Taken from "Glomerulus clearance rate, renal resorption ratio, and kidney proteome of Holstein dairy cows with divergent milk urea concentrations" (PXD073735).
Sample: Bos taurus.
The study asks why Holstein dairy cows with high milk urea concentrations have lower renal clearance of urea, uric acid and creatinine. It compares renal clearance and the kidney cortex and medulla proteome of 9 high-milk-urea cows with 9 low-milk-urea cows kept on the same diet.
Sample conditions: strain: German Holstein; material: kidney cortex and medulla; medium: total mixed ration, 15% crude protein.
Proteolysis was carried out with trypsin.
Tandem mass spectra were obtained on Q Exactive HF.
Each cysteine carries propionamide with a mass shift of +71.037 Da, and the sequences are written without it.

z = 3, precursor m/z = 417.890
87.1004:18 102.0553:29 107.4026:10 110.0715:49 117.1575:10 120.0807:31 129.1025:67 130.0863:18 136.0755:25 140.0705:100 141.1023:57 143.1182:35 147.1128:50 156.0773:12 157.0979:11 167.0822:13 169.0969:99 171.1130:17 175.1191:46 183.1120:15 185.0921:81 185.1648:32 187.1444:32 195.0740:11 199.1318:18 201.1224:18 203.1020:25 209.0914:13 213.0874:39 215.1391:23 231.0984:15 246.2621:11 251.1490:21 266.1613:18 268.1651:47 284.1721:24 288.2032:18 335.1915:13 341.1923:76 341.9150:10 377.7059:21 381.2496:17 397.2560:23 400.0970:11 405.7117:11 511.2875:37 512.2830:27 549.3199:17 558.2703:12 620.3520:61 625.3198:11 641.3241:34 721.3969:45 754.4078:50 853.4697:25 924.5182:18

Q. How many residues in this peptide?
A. A total of 11 residues.

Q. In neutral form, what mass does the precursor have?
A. (m/z − 1.00728) × 3 = 1250.648 Da.

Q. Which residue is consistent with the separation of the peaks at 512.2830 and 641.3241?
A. Gap: 129.0411 | Match: glutamate (E) | Residue mass: 129.0426

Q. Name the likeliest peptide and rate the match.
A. ETPAVLEDLHK
Estimated probability: 99%

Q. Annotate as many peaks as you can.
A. 102.0553 a1; 110.0715 immonium H; 129.1025 y1-H2O; 130.0863 y1-NH3; 147.1128 y1; 199.1318 y3++; 203.1020 a2; 213.0874 b2-H2O; 231.0984 b2; 266.1613 y2-H2O; 268.1651 int PAV; 284.1721 y2; 341.1923 y9+++; 377.7059 y6++; 381.2496 int PAVL; 397.2560 y3; 511.2875 y9++; 512.2830 y4; 625.3198 int PAVLED; 641.3241 y5; 754.4078 y6; 853.4697 y7; 924.5182 y8